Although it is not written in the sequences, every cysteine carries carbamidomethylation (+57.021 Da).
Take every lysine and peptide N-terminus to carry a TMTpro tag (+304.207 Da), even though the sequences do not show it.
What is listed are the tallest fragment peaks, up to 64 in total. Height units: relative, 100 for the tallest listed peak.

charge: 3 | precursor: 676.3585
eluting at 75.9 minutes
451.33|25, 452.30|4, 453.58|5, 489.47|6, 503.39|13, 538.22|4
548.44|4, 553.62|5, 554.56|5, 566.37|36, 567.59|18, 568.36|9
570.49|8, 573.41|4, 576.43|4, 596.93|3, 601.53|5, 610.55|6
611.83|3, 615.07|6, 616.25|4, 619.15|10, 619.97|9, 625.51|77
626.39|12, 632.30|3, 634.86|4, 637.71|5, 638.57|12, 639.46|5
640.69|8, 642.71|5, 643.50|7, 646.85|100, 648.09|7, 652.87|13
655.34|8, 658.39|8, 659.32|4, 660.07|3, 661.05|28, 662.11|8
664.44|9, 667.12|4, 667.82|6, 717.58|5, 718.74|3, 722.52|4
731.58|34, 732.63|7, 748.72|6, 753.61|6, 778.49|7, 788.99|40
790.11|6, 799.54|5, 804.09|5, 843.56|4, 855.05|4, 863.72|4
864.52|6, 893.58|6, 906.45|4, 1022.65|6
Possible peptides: {"M(ox)HMWVEDVLDK": "65%", "MHM(ox)WVEDVLDK": "35%"}
From protein: Prenylcysteine oxidase 1 (PCYOX1, Q9UHG3) | Measured neutral mass: 2026.054 Da
Matched peaks, taking the likeliest candidate:
625.51,b7^2+
566.37,y2
731.58,b9^2+
451.33,y1
503.39,b5^2+
778.49,y4
893.58,y5
1022.65,y6
906.45,b4

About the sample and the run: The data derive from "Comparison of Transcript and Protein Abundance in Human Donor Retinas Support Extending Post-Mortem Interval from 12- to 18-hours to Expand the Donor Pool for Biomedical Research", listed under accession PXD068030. Sample species: Homo sapiens. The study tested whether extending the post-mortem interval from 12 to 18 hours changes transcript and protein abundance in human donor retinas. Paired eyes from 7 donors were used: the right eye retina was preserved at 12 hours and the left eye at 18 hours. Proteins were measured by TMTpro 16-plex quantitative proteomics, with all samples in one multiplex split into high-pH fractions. Experimental condition: material: retina (macular punch inferior to fovea); mixed in multiplex: post-mortem interval 12 h and 18 h, 7 donors; fraction: high pH fraction 29% acetonitrile. Enzymatic digestion was performed using trypsin. Instrument: Orbitrap Eclipse (fragmentation by CID). The fragment scans are low resolution (about ±0.5 m/z).